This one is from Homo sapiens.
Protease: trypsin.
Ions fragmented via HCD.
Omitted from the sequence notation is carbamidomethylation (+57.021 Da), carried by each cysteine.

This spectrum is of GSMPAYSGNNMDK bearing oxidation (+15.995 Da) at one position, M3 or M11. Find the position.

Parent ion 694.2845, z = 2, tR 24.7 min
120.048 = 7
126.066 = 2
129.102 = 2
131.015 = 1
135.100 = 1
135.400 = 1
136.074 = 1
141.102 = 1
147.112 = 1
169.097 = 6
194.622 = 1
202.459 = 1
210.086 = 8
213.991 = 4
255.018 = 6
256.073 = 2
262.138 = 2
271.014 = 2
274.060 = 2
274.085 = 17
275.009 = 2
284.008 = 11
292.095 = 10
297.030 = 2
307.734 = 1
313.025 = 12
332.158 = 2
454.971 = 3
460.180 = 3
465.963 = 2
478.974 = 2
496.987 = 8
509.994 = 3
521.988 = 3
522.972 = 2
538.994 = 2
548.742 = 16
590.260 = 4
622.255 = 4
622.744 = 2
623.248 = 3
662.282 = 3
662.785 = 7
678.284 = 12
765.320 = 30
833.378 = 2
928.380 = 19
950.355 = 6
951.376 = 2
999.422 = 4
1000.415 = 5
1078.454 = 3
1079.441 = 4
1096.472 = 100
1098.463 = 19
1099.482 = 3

Placement on M3 fits y7 at 765.320, y8 at 928.380 and y10 at 1096.472; placement on M11 does not. Site: M3. Peptide: GSM(ox)PAYSGNNMDK.

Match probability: 99%
Fragment ions: 129.102 y1-H2O, 136.074 imm. Y, 141.102 internal PA-CO, 147.112 y1, 169.097 internal PA, 262.138 y2, 274.085 b3-H2O, 292.095 b3, 332.158 internal PAY, 460.180 b5, 548.742 y10²⁺, 590.260 y11-CH4SO²⁺, 622.255 y11²⁺, 623.248 b6, 662.282 precursor-CH4SO²⁺, 678.284 y6, 765.320 y7, 928.380 y8, 999.422 y9, 1078.454 y10-H2O, 1079.441 y10-NH3, 1096.472 y10